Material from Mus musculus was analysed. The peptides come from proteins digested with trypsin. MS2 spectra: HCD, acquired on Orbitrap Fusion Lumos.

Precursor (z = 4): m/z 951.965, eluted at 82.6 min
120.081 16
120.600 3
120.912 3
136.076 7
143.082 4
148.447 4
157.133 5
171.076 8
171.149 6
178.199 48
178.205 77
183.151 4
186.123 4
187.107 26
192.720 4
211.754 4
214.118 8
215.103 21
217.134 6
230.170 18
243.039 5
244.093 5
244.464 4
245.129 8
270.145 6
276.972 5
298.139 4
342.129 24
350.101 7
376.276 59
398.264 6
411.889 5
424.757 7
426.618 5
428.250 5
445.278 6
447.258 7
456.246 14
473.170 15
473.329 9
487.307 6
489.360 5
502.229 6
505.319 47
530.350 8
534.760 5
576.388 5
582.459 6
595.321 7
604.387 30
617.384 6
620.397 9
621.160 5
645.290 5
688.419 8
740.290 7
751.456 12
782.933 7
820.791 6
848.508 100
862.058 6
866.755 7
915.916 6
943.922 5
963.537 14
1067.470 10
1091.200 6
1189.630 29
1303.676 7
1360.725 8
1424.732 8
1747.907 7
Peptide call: DVLGAYSM(ox)DVITSTSFGVNVDSLNNPEDPFVEK(tmt)
Est. probability: 90%
Intensity explained: 56%
Backbone bonds with an ion: 11 of 32
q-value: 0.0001
Protein match: Cytochrome P450 3A11 (Cyp3a11, Q64459)
Organism: Mus musculus
Peak annotations:
120.081 immonium F
136.076 immonium Y
186.123 int. VN-CO
187.107 a2
214.118 int. VN
215.103 b2
217.134 int. PF-CO
230.170 whole tag
245.129 int. PF
342.129 int. PED
350.101 int. SM(ox)D
376.276 y1
424.757 y5 2+
428.250 a5
456.246 b5
487.307 y2-H2O
505.319 y2
595.321 y8 2+
604.387 y3
751.456 y4
848.508 y5
963.537 y6
1067.470 b10
1189.630 y8
1303.676 y9